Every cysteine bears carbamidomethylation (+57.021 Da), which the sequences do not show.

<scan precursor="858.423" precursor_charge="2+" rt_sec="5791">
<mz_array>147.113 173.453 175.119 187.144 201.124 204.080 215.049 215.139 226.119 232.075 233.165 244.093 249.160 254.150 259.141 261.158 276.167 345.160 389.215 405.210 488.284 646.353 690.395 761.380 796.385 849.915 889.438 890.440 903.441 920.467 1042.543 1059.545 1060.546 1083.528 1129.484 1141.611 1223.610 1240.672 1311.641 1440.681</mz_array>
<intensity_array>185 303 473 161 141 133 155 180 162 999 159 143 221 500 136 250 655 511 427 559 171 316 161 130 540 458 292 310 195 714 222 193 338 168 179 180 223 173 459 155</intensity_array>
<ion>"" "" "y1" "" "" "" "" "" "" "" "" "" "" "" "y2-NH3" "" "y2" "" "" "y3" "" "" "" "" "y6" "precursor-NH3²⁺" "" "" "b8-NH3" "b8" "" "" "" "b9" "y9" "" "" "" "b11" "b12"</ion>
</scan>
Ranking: {"RGIFISMDYLDETR": 0.90}
Chemical formula: C75H118N20O24S
Matched intensity: 39%
From protein: Elongation factor 4 (lepA, Q8RFD1)
Organism: Fusobacterium nucleatum
Precursor neutral mass: 1714.831 Da
Order not fixed by the main ion series: R1-I5, S6-D8, L10-D11
Another precursor seems to contribute: ACLFYGLGADGTVGANK (2+), giving y1 = 147.113, b2 = 232.075, y2 = 261.158, b3 = 345.160, y4 = 389.215, y5 = 488.284, y7 = 646.353, y8 = 761.380, y10 = 889.438, y12 = 1059.545

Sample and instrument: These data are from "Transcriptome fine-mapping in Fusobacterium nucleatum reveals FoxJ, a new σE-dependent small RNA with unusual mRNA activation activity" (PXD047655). The sample was sourced from Fusobacterium nucleatum subsp. nucleatum ATCC 23726. The study maps transcript 5' and 3' ends in Fusobacterium nucleatum and characterises FoxJ, a sigma E-dependent small RNA. Proteomics compared cells overexpressing FoxJ from a plasmid with empty-plasmid controls, by analysis of an excised SDS gel band and by label-free total proteome analysis. Digested with trypsin. Spectra from Orbitrap Fusion, fragmentation method HCD.